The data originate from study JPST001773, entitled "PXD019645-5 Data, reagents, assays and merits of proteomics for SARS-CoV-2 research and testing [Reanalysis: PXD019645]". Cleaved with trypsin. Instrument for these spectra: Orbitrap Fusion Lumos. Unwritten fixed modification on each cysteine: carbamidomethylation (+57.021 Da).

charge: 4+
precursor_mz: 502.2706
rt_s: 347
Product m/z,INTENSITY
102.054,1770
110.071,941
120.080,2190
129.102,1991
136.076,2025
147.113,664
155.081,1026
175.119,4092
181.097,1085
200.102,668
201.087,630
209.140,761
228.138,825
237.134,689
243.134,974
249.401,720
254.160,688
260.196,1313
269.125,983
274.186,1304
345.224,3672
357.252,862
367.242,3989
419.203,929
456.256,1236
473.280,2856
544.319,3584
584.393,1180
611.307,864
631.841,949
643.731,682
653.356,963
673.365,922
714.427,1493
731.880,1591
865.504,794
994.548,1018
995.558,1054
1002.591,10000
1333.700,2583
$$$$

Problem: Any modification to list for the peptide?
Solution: Negative.

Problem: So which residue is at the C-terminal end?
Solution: The residue is arginine (R).

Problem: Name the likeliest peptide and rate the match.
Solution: RPIPCKLEPGGGAEAQAVR 0.99

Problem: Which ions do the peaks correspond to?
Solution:
* 102.054 = imm E
* 155.081 = internal PG
* 175.119 = y1
* 200.102 = internal AQ
* 201.087 = internal AE
* 237.134 = b2-NH3
* 243.134 = internal LE
* 254.160 = b2
* 269.125 = internal PGGG
* 274.186 = y2
* 345.224 = y3
* 367.242 = b3
* 456.256 = y4-NH3
* 473.280 = y4
* 544.319 = y5
* 631.841 = b12^2
* 673.365 = y6
* 731.880 = b14^2
* 865.504 = b7
* 994.548 = b8
* 995.558 = b8 iso1
* 1333.700 = b13

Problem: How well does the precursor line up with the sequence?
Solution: theoretical_mz=502.2705; error=+0.3 ppm.

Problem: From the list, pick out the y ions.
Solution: y1, y2, y3, y4, y5 and y6.

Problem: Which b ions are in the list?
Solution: b2, b3, b7, b8, b12, b13 and b14.